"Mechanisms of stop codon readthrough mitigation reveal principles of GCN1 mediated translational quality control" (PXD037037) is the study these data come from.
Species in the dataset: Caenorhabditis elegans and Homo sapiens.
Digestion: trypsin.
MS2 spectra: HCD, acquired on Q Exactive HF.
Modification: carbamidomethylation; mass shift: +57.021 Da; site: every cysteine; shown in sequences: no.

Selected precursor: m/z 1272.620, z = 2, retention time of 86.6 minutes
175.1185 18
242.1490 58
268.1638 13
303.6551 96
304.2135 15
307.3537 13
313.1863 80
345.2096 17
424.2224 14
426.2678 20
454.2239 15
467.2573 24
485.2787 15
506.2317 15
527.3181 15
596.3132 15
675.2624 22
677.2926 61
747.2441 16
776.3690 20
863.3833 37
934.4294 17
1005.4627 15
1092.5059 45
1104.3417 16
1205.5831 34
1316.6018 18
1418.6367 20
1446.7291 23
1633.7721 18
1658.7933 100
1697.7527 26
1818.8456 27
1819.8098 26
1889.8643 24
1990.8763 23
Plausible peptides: {"IQALQTACPDLQLSAASVGN[+0.9840]CPTK": "probable"}
Elemental formula: C106H178N30O38S2 | Theoretical neutral mass: 2543.2360 Da | Backbone bonds with an ion: 15 of 23 | From protein: Pericentriolar material 1 protein (PCM1, Q15154) | Order not fixed by the main ion series: I1-Q2, Q5-T6, P9-D10, L11-Q12, G19-C21, P22-K24
Fragment ions:
242.1490	b(2)+
313.1863	b(3)+
345.2096	y(3)+
426.2678	b(4)+
677.2926	y(6)+
776.3690	y(7)+
863.3833	y(8)+
934.4294	y(9)+
1005.4627	y(10)+
1092.5059	y(11)+
1205.5831	y(12)+
1316.6018	y(13)-NH3+
1446.7291	y(14)+
1658.7933	y(16)+
1818.8456	y(17)+
1889.8643	y(18)+